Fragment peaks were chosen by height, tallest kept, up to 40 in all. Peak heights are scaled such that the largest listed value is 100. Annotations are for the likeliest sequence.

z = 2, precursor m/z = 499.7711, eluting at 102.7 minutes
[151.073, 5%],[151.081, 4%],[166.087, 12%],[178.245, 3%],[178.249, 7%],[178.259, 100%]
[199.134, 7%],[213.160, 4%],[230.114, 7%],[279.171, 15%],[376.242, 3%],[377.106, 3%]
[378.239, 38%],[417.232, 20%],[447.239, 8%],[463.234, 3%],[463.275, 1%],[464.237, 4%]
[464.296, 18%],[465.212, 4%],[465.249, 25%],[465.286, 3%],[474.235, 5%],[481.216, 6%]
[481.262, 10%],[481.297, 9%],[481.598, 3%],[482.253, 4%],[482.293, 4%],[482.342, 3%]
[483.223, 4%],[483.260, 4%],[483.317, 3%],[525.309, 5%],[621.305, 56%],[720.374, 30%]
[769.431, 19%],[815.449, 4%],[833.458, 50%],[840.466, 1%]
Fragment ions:
y1 166.087
VL internal 213.160
b3 230.114
y2 279.171
y3 378.239
APFF internal 463.234
b5 474.235
y4 525.309
b6 621.305
b7 720.374
y6 769.431
b8-H2O 815.449
b8 833.458
y7 840.466
Best match: SAAPFFVLF
Match confidence: 0.99
Modified residues: none
Formula: C52H71N9O11
Precursor error: +0.3 ppm
Bond coverage: 6 of 8
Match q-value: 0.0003
Taxon: Homo sapiens
Order not shown by the fragments: S1-A2, P4-F5

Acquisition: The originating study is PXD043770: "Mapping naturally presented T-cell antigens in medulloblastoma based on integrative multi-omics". organism=Homo sapiens. Sample conditions: material: brain tumor tissue; clinical group: medulloblastoma; extract: HLA class I immunoprecipitation (W6/32). Protease treatment was omitted before the peptides were measured. Tandem mass spectra were obtained on Orbitrap Fusion Lumos by means of CID fragmentation.